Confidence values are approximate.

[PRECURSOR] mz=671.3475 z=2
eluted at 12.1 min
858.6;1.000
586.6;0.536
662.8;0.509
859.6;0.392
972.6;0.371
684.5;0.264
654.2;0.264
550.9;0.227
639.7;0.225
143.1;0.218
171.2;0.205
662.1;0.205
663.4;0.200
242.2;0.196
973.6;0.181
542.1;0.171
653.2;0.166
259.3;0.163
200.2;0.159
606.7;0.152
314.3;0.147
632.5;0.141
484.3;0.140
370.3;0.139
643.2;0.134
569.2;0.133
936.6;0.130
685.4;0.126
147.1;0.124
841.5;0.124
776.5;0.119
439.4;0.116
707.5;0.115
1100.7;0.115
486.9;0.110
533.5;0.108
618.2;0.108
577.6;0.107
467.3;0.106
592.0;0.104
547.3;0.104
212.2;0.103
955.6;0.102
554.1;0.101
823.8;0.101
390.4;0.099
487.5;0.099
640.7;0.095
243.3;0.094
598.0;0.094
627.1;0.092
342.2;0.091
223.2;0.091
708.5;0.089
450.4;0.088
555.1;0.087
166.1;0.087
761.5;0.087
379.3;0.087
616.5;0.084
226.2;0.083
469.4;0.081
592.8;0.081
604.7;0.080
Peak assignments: 858.6 is y7 | 586.6 is y10++ | 662.8 is prec-H2O++ | 859.6 is y7 isotope | 972.6 is y8 | 550.9 is y9++ | 143.1 is a2 | 171.2 is b2 | 242.2 is b3 | 973.6 is y8 isotope | 632.5 is y5 | 484.3 is b5 | 370.3 is b4 | 147.1 is y1 | 841.5 is y7-NH3 | 1100.7 is y9 | 486.9 is y8++ | 467.3 is b5-NH3 | 955.6 is y8-NH3 | 390.4 is y3 | 761.5 is y6
Peptide: GLAQNPENQSRK
Estimated probability: 0.99
Also possible: none in contention
PTMs: none
Molecular formula: C54H92N20O20
Theoretical neutral mass: 1340.6797 Da
Intensity explained: 49%
Cleavages seen: 8 of 11
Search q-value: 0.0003
Neutral mass: 1340.680 Da
Specificity: one end was not made by the enzyme

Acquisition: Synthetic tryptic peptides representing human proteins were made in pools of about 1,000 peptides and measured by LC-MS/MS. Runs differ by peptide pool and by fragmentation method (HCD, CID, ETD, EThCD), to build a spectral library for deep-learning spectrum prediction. The instrument was Orbitrap Fusion ETD, and the fragmentation method was HCD. Low-resolution MS/MS; allow 0.5 m/z on fragment masses. Source: synthetic peptides.